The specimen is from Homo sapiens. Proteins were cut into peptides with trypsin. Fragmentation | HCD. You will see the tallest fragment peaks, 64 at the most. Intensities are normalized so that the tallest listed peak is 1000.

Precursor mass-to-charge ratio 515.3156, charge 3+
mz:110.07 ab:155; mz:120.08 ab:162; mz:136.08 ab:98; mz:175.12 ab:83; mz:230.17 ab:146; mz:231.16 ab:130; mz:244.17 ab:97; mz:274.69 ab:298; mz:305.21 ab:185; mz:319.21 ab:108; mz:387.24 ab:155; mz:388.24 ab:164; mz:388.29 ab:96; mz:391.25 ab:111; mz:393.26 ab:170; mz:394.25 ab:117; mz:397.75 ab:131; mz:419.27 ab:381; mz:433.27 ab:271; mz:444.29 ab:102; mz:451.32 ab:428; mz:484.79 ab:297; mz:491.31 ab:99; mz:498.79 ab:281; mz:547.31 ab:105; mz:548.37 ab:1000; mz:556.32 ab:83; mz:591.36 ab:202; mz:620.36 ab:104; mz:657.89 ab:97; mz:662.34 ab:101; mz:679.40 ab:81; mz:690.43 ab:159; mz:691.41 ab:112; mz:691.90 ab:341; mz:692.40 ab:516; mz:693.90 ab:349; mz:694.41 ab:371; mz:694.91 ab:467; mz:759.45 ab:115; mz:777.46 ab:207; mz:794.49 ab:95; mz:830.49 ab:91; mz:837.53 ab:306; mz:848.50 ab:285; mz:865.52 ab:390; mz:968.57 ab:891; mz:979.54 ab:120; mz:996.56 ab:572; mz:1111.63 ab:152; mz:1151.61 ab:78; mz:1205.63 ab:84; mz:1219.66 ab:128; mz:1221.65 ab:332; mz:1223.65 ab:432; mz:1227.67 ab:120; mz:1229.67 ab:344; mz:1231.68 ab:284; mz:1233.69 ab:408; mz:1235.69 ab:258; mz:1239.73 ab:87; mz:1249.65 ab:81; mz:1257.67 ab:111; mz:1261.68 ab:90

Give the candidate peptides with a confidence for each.
1. (+304.21)-RFVSAMPK(+304.21) (99%)

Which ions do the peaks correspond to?
- y1 +K(+304.21), 451.32
- y2 +P, 548.37
- y2^2, 274.69
- b1^2 +(+304.21)-R, 231.16
- b4 +FVS, 794.49
- b4^2, 397.75
- b5 +A, 865.52
- b5^2, 433.27
- b6 +M, 996.56
- b6^2, 498.79
- b7^2 +P, 547.31
- b2-NH3, 591.36
- b3-NH3, 690.43
- b4-NH3, 777.46
- b5-NH3, 848.50
- b6-NH3, 979.54
- a5, 837.53
- a6, 968.57
- Imm-F, 120.08
- whole tag, 305.21